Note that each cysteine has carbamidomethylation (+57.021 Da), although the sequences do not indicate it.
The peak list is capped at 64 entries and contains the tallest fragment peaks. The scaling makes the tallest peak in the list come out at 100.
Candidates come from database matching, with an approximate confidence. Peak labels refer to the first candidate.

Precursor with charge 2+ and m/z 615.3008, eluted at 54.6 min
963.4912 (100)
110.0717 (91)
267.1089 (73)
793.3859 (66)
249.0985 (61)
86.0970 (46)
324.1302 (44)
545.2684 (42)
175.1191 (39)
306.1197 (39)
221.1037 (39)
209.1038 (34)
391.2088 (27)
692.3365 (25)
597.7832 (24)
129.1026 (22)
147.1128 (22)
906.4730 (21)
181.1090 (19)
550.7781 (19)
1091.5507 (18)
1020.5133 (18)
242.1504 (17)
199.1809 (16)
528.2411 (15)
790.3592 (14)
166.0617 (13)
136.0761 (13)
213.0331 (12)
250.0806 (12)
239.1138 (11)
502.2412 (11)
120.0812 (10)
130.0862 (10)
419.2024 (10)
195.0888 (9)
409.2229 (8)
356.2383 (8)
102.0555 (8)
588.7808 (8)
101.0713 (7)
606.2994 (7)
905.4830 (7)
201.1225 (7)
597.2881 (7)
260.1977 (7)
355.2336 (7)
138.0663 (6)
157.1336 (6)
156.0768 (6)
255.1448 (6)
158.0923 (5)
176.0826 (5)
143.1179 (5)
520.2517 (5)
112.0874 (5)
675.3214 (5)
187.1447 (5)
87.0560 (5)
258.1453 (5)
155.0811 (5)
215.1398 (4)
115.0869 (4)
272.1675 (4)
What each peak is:
175.1191: y1
545.2684: y5
692.3365: y6
793.3859: y7
906.4730: y8
963.4912: y9
550.7781: y10++
267.1089: b2
324.1302: b3
528.2411: b10++
158.0923: y1-NH3
249.0985: b2-H2O
306.1197: b3-H2O
419.2024: b4-H2O
520.2517: b5-H2O
102.0555: a1
239.1138: a2
606.2994: p-H2O++
187.1447: internal-IT-CO
195.0888: internal-HG
215.1398: internal-IT
409.2229: internal-HGIT
86.0970: L/I immonium
110.0717: H immonium
112.0874: R-NH3 immonium
120.0812: F immonium
Peptide call: EHGITFPSGER 99%
PTMs: none
Calculated mass: 1228.5836 Da
Mass error: +2.8 ppm
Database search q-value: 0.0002
From protein: Fatty acid synthase (fasn-1, P91871)
Protein's organism: Caenorhabditis elegans
Order not shown by the fragments: P7-E10

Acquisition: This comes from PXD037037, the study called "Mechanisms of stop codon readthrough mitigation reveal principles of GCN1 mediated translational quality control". Organisms in this study: Caenorhabditis elegans and Homo sapiens. Proteins were digested with trypsin. Recorded with HCD fragmentation (instrument: Q Exactive HF).